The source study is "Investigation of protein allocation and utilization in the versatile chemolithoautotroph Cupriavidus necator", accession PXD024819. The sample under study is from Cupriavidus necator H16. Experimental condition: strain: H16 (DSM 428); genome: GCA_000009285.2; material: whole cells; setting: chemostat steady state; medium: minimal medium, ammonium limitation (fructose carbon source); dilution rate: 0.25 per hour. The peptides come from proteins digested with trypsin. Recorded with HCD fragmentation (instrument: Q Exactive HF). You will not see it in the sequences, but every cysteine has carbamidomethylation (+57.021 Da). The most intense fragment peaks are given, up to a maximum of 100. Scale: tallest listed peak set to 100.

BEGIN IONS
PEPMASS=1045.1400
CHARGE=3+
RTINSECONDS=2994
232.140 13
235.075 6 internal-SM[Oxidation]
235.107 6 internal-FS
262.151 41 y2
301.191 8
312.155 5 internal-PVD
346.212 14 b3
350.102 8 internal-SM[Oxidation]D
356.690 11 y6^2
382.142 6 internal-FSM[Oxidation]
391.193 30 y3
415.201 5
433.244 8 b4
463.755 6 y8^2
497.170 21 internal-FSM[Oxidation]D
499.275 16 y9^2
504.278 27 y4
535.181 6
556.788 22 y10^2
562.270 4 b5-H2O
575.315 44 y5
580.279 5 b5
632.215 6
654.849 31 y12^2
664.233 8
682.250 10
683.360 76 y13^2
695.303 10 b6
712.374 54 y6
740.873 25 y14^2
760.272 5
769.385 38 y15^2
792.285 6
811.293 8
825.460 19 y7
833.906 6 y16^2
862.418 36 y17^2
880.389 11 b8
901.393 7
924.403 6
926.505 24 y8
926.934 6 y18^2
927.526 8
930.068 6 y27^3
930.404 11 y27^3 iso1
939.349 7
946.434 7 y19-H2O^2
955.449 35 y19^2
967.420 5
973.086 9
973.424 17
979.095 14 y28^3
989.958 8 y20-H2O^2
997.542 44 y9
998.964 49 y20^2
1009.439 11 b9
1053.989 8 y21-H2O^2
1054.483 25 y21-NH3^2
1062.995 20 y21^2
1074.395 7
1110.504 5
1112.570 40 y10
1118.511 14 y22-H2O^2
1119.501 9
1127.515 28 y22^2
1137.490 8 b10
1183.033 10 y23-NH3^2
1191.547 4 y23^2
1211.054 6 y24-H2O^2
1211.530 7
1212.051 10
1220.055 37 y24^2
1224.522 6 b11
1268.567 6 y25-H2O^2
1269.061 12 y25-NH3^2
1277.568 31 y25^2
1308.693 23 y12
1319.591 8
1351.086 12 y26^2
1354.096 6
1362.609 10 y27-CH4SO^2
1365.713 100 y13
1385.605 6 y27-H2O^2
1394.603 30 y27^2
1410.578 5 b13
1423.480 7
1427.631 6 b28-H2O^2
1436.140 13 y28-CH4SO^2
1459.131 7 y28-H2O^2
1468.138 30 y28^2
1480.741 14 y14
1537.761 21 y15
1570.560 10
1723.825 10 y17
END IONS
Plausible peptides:
#1 VVFSM[Oxidation]DGQEQSGEGEGN[Deamidated]GPVDATLHAIESR (prob. 99%)
Precursor mass error: +1.3 ppm
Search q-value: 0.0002
Protein match: 2-isopropylmalate synthase (leuA, Q0KCT8)
Residues: 412-441
Protein's organism: Cupriavidus necator
Order taken from the database: P19-V20, S29-R30